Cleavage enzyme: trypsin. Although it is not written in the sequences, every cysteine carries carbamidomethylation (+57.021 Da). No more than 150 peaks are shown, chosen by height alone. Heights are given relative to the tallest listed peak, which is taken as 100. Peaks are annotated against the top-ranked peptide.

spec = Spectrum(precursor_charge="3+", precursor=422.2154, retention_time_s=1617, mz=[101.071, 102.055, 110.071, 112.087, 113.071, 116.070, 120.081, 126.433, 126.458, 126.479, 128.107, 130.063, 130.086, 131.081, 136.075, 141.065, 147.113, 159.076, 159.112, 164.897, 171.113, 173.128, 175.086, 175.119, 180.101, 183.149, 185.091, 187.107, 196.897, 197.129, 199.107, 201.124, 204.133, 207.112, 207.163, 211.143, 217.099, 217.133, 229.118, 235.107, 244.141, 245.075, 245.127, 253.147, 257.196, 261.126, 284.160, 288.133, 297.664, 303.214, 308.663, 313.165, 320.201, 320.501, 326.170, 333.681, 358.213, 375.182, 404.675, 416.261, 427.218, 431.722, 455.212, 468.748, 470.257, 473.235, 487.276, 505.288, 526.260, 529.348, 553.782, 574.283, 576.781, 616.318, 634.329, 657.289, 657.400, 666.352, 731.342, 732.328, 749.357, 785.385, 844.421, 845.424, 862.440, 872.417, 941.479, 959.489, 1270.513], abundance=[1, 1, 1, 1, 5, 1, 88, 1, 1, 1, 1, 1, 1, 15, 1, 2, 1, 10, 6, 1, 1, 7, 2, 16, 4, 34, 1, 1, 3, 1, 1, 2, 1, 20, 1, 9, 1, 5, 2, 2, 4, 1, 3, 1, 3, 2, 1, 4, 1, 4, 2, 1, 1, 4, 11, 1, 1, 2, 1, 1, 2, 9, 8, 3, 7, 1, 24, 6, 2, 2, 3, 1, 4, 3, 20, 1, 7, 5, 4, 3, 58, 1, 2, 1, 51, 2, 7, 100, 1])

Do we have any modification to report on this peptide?
Yes, report oxidation on W8.

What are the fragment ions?
y1 at 175.119, y2 at 303.214, y3 at 505.288, y3^2 at 253.147, y4 at 634.329, y5 at 749.357, y5^2 at 375.182, y6 at 862.440, y6^2 at 431.722, y7 at 959.489, y7^3 at 320.501, y8^2 at 553.782, b2 at 159.076, y3-H2O at 487.276, y4-H2O at 616.318, y4-H2O^2 at 308.663, y5-H2O at 731.342, y5-NH3 at 732.328, y7-H2O at 941.479, b2-H2O at 141.065, b3-H2O at 288.133, a2 at 131.081, internal PL-CO at 183.149, internal LD-CO at 201.124, internal SF-CO at 207.112, internal PL at 211.143, internal SF-H2O at 217.099, internal FP-CO at 217.133, internal LD at 229.118, internal SF at 235.107, internal DE at 245.075, internal FP at 245.127, internal PLD at 326.170, internal FPL at 358.213, internal PLDE at 455.212, internal FPLD at 473.235, internal PLDEW(+15.99) at 657.289, internal PLDEW(+15.99)K at 785.385, E immonium at 102.055, R-NH3 immonium at 112.087, F immonium at 120.081

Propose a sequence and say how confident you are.
1. ASFPLDEW(+15.99)KR (prob. 90%)